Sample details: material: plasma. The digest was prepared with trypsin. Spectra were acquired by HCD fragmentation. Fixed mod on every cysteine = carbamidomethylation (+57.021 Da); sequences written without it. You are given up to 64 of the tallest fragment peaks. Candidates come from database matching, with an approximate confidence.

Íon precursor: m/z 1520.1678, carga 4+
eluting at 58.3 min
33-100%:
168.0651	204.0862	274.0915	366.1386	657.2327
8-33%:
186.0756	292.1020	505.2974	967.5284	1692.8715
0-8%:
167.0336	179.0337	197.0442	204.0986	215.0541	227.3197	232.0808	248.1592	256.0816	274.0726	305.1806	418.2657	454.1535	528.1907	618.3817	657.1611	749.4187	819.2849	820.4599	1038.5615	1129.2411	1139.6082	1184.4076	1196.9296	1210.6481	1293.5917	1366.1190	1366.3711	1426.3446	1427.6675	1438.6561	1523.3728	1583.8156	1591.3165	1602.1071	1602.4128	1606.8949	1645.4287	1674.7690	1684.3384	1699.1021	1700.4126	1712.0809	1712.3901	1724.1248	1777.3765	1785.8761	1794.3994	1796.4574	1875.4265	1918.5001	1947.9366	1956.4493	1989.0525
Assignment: QLAHQSN[Glycan:HexNAc5Hex8NeuAc2]STNIFFSPVSIATAFAMLSLGTK selected as M+2
Match confidence: fairly confident, 90%
Molecular formula: C253H404N44O124S; Theoretical neutral mass: 6074.6381 Da; Cleavages seen: 12 of 29; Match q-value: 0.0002
Peaks accounted for: oxonium HexHexNAc (366.1386) | oxonium HexNAc (204.0862) | oxonium HexHexNAcNeuAc (657.2327) | oxonium NeuAc-H2O (274.0915) | oxonium HexNAc-2H2O (168.0651) | oxonium NeuAc (292.1020) | oxonium HexNAc-H2O (186.0756) | Y1++ (1692.8715) | y(5) (505.2974) | y(9) (967.5284) | y(7) (749.4187) | y(11) (1139.6082) | y(16) (1606.8949) | y(12) (1210.6481) | oxonium Hex2HexNAc (528.1907) | y(3) (305.1806) | y(4) (418.2657) | y(8) (820.4599) | y(10) (1038.5615) | Y4++ (1956.4493) | y(6) (618.3817) | Y2++ (1794.3994) | Y3++ (1875.4265) | Y0++ (1591.3165) | y(2) (248.1592)